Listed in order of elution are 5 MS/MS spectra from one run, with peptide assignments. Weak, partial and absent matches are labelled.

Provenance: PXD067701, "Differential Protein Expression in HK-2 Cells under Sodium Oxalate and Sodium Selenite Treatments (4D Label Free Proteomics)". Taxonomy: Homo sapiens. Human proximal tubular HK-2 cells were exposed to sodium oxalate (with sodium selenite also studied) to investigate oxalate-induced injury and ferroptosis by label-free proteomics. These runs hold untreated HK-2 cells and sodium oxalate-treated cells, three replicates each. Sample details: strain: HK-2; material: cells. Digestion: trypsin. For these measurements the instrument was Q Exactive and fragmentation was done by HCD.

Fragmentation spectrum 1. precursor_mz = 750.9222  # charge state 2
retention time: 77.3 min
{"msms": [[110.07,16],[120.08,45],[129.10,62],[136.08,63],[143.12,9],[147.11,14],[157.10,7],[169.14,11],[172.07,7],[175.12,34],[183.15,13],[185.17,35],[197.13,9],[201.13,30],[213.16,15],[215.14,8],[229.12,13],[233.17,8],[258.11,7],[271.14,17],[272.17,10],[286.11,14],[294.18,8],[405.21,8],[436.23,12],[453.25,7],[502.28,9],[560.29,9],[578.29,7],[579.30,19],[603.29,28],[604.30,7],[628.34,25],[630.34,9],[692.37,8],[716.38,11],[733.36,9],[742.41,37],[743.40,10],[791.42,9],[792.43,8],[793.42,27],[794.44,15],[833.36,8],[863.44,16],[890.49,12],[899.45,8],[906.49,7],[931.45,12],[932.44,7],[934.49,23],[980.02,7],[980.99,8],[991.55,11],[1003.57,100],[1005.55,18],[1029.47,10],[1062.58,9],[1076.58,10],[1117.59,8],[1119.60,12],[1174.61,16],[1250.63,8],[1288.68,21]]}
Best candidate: no confident match

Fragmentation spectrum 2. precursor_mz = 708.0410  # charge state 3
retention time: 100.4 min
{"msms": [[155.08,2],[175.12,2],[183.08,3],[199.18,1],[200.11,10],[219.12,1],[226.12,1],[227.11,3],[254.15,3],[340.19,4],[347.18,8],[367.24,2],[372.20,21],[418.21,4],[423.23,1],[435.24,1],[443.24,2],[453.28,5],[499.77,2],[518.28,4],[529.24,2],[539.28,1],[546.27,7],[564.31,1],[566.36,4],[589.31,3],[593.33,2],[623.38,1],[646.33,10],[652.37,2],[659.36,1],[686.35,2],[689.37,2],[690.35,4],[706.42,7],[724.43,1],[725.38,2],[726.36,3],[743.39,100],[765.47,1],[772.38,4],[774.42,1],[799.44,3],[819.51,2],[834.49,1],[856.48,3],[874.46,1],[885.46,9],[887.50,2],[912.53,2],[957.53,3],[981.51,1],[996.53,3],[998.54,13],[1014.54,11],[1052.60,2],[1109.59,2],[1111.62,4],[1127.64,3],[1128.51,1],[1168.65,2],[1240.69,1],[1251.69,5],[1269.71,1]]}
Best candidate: no confident match

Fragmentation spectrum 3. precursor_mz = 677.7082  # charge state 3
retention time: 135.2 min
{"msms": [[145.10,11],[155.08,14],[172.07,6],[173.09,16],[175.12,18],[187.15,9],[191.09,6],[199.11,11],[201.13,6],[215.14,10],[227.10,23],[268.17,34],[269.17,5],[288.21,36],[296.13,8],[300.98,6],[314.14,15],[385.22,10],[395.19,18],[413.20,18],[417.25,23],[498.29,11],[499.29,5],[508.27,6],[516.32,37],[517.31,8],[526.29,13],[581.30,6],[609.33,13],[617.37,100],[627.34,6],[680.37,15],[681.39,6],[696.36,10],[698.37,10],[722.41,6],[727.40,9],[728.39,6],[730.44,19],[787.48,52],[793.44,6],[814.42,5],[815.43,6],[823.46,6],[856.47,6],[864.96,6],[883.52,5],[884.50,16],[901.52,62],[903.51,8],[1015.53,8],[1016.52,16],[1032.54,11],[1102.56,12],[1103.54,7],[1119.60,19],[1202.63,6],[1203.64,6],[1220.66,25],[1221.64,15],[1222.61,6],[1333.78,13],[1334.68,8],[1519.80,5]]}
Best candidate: no reliable match

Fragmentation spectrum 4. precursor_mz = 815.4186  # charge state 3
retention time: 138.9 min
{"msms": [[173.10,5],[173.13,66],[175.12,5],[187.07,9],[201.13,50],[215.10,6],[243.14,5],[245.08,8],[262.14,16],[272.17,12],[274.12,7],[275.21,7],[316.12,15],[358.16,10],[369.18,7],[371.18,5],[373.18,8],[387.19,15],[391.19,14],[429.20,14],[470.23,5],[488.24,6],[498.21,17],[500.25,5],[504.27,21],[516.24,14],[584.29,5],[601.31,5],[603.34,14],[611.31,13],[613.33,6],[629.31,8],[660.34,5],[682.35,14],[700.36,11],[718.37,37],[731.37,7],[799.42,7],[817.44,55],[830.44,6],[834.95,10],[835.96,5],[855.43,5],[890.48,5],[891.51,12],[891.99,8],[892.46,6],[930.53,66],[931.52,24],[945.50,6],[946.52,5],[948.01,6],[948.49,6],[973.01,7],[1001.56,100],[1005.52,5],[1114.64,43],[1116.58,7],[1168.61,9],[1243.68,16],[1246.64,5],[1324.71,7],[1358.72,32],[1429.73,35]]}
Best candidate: unidentified

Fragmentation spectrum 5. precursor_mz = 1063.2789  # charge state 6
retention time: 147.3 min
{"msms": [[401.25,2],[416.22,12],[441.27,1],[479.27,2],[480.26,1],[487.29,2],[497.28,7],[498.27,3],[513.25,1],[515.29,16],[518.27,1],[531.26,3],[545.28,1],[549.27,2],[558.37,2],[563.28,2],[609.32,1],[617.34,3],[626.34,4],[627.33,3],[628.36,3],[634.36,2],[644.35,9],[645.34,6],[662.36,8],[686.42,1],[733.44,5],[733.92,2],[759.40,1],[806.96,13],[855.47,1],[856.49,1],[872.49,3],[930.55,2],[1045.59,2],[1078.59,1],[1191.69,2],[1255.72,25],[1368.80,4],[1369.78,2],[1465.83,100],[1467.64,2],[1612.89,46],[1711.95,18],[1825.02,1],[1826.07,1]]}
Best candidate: unknown